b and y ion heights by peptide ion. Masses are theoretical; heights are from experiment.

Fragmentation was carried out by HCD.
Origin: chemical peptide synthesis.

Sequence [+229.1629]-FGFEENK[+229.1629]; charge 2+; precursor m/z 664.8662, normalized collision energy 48
376.276: 81 (y1); 377.239: 98 (b1)
434.260: 100 (b2); 490.319: 54 (y2)
581.328: 44 (b3); 619.361: 25 (y3)
710.371: 39 (b4); 748.404: 12 (y4)
839.414: 16 (b5); 895.472: 4 (y5)
952.494: 12 (y6); 953.457: 10 (b6)

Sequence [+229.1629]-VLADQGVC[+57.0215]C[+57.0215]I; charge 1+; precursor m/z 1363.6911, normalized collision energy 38
292.133: 7 (y2); 329.239: 93 (b1)
442.323: 62 (b2); 452.163: 7 (y3)
513.360: 34 (b3); 628.387: 100 (b4)
756.445: 25 (b5); 813.467: 50 (b6)
912.535: 10 (b7); 1072.566: 3 (b8)

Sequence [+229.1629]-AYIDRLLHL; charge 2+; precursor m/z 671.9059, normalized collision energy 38
132.102: 5 (y1); 269.161: 100 (y2)
301.207: 48 (b1); 382.245: 16 (y3)
424.745: 38 (b5²⁺); 464.271: 31 (b2)
481.287: 19 (b6²⁺); 495.329: 5 (y4)
537.829: 29 (b7²⁺); 577.355: 22 (b3)
606.359: 91 (b8²⁺); 651.430: 62 (y5)
692.382: 57 (b4); 766.457: 10 (y6)
848.483: 5 (b5); 879.541: 12 (y7)
961.567: 3 (b6); 1042.604: 31 (y8)
1074.651: 16 (b7)

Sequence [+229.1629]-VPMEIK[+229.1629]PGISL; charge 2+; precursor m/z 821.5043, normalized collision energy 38
132.102: 1 (y1); 219.134: 3 (y2)
329.239: 100 (b1); 426.291: 2 (b2)
486.292: 12 (y5); 557.332: 2 (b3)
578.862: 18 (b6²⁺); 655.899: 11 (b8²⁺)
657.389: 2 (y10²⁺); 686.374: 11 (b4)
712.441: 11 (b9²⁺); 755.957: 6 (b10²⁺)
799.459: 7 (b5); 843.550: 16 (y6)
956.634: 5 (y7); 1085.677: 4 (y8)
1156.716: 3 (b6); 1216.717: 2 (y9)
1313.770: 40 (y10)

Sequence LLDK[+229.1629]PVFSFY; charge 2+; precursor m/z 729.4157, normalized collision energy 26
182.081: 19 (y1); 227.175: 8 (b2)
329.150: 66 (y2); 342.202: 6 (b3)
398.760: 7 (b5²⁺); 416.182: 13 (y3)
448.294: 11 (b6²⁺); 521.829: 23 (b7²⁺)
563.250: 18 (y4); 565.345: 54 (b8²⁺)
638.879: 50 (b9²⁺); 699.460: 100 (b4)
759.371: 44 (y6); 895.581: 72 (b6)
1042.650: 72 (b7); 1116.629: 10 (y7)
1129.682: 57 (b8); 1231.656: 28 (y8)
1276.750: 8 (b9)

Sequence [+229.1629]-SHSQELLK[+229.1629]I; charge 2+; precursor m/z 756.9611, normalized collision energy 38
317.202: 85 (b1); 454.261: 67 (b2)
489.360: 100 (y2); 541.293: 38 (b3)
602.444: 80 (y3); 669.352: 26 (b4)
691.414: 87 (b8²⁺); 715.528: 56 (y4)
798.394: 92 (b5); 844.570: 33 (y5)
911.478: 84 (b6); 972.629: 29 (y6)
1024.562: 59 (b7); 1059.661: 73 (y7)

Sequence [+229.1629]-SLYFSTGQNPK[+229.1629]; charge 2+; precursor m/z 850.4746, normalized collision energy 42
317.202: 83 (b1); 376.276: 33 (y1)
430.286: 61 (b2); 473.328: 100 (y2)
587.371: 10 (y3); 593.350: 49 (b3)
715.430: 2 (y4); 740.418: 23 (b4)
772.451: 7 (y5); 827.450: 15 (b5)
873.499: 4 (y6); 928.498: 2 (b6)
960.531: 5 (y7); 985.519: 3 (b7)
1107.600: 3 (y8); 1113.578: 5 (b8)
1227.621: 3 (b9)

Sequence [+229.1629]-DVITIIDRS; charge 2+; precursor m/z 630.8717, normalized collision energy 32
262.151: 100 (y2); 345.197: 57 (b1)
377.178: 9 (y3); 444.266: 35 (b2)
490.262: 9 (y4); 557.350: 42 (b3)
578.350: 48 (b8²⁺); 603.346: 15 (y5)
658.397: 69 (b4); 704.394: 21 (y6)
771.481: 63 (b5); 817.478: 30 (y7)
884.565: 25 (b6); 916.546: 47 (y8)
999.592: 66 (b7)